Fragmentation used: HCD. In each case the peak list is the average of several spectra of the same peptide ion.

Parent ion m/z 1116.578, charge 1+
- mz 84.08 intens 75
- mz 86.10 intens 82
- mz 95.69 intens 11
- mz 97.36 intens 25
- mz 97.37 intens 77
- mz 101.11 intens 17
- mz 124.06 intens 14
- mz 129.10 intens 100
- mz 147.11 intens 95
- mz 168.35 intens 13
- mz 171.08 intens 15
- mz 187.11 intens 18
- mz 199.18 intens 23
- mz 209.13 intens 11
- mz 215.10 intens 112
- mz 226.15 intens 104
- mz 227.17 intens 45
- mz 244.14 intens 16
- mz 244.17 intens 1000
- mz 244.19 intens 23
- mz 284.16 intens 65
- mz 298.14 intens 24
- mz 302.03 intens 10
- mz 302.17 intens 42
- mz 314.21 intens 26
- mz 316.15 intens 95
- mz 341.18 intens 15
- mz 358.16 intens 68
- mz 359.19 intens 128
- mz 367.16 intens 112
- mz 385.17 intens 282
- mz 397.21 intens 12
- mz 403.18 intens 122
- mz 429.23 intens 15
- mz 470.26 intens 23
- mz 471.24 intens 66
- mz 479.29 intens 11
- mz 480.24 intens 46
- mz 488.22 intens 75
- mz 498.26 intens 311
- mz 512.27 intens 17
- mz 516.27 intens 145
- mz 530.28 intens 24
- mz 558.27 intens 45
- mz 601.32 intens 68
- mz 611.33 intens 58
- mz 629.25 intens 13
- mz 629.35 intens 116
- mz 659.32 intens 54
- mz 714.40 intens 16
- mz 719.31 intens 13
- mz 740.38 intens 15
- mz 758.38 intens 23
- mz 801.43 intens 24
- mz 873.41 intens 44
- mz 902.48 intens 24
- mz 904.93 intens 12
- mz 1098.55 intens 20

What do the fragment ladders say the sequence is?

The uncharged mass of the precursor at m/z 1116.578 (1+) is 1115.571 Da.

y ions in order from the C-terminus, measured from water plus a proton (19.018):
y1 147.11: +128.09 = K
y2 244.17: +97.06 = P
y3 359.19: +115.02 = D
y5 601.32: +242.13 = tentatively E + L/I, or K + N, order unknown
y6 714.40: +113.08 = L/I
y7 801.43: +87.03 = S
y8 902.48: +101.05 = T
MH+ minus the last y ion: 214.10 = tentatively D + V, order unknown

From a start of one proton (1.007), the b ions read from the N-terminal end:
b2 215.10: +214.09 = tentatively D + V, order unknown
b3 316.15: +101.05 = T
b4 403.18: +87.03 = S
b5 516.27: +113.09 = L/I
b6 629.35: +113.08 = L/I
b7 758.38: +129.03 = E
b8 873.41: +115.03 = D
MH+ less water exceeds the last b ion by 225.16, corresponding to tentatively K + P, order unknown

The steps fix (214.09 Da)TSLLEDPK, where a mass stands for residues that they leave open. Leu and Ile weigh the same, so both are written L.

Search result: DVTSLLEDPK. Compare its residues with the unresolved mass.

DV accounts for the 214.09 gap (calc. 214.095).
Its calculated mass is 1115.571 Da, and the precursor gives 1115.571.

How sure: high
Peak assignments: y_2 = 244.17, b_5-H2O = 498.26, b_5 = 516.27, y_3 = 359.19, b_4 = 403.18, b_6 = 629.35, b_2 = 215.10, y_2-H2O = 226.15, y_1-H2O = 129.10, y_1 = 147.11, b_3 = 316.15, imm L/I = 86.10, imm K-NH3 = 84.08, y_5 = 601.32, int(LED) = 358.16, int(LLED) = 471.24, int(TSL-H2O) = 284.16, b_6-H2O = 611.33, int(LL) = 227.17, b_8 = 873.41, int(TSL) = 302.17, int(SLL) = 314.21, y_7 = 801.43, y_8 = 902.48, b_7 = 758.38, int(LL-CO) = 199.18, precursor-H2O = 1098.55, a_2 = 187.11, imm K = 101.11, y_6 = 714.40, b_7-H2O = 740.38, y_3-H2O = 341.18